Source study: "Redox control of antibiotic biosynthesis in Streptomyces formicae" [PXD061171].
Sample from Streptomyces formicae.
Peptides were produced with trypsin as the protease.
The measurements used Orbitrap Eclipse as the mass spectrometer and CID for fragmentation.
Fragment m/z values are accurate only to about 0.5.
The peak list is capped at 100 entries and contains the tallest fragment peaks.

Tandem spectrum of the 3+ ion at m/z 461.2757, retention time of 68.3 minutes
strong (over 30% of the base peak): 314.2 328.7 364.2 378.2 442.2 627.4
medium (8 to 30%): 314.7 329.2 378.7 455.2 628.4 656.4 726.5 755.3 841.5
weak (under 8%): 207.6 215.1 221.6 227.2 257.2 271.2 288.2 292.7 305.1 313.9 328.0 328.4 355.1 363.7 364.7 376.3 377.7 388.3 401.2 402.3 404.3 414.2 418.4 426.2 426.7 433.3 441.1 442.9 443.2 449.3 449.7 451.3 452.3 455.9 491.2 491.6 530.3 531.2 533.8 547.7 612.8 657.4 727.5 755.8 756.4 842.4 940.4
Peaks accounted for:
y3	401.2
y4	530.3
y5	627.4
y5 2+	314.2
y6	726.5
y6 2+	364.2
y7	841.5
b1	442.2
b1 2+	221.6
b3	656.4
b3 2+	328.7
b4	755.3
b4 2+	378.2
b5 2+	426.7
b6 2+	491.2
y5-H2O 2+	305.1
parent-H2O 3+	455.2
y3 isotope	402.3
y4 isotope	531.2
b3 isotope	657.4
y6 isotope	727.5
y7 isotope	842.4
Assignment: (tmtpro)-HVDVPELLR
Probability correct: 99%
Mods: a TMTpro tag on the N-terminus
Elemental formula: C56[13C]7H105N15[15N]2O17
Precursor error: +0.2 ppm
Bonds covered: 6 of 8
Precursor neutral mass: 1380.805 Da
Order not shown by the fragments: L7-R9